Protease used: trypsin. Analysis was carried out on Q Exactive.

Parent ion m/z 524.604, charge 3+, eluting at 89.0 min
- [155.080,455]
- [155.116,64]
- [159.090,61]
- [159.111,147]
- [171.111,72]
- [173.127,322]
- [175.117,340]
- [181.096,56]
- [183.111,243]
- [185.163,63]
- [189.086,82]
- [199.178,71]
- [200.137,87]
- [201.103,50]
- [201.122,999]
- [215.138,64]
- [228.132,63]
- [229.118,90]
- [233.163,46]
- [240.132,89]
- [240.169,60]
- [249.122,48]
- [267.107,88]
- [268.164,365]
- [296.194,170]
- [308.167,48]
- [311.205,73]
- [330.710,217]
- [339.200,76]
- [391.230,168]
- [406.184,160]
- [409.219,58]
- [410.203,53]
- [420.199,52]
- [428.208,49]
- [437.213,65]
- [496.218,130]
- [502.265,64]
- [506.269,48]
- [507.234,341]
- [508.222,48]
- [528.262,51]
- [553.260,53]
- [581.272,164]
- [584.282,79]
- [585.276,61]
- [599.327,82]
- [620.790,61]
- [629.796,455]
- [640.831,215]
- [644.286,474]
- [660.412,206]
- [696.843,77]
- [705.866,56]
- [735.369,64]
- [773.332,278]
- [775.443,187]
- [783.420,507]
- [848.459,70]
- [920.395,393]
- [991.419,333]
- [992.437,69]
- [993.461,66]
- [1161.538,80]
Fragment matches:
y1 +R 175.12
y3 +AC(cam) 406.18
y4 +T 507.23
y5 +H 644.29
y6 +E 773.33
y7 +F 920.40
y8 +A 991.42
y8(2+) 496.22
y10 +GL 1161.54
y10(2+) 581.27
y11(2+) +P 629.80
y11(3+) 420.20
b2 +LS 201.12
y11-H2O(2+) 620.79
b2-H2O 183.11
b3-H2O 296.19
a2 173.13
internal-PG 155.08
internal-GL 171.11
internal-EH 267.11
internal-LPG 268.16
internal-PGLA 339.20
Match: LSLPGLAFEHTAC(cam)R
Probability: 50%
Runners-up: ISLPGLAFEHTAC(cam)R 50%
Neutral mass: 1570.790 Da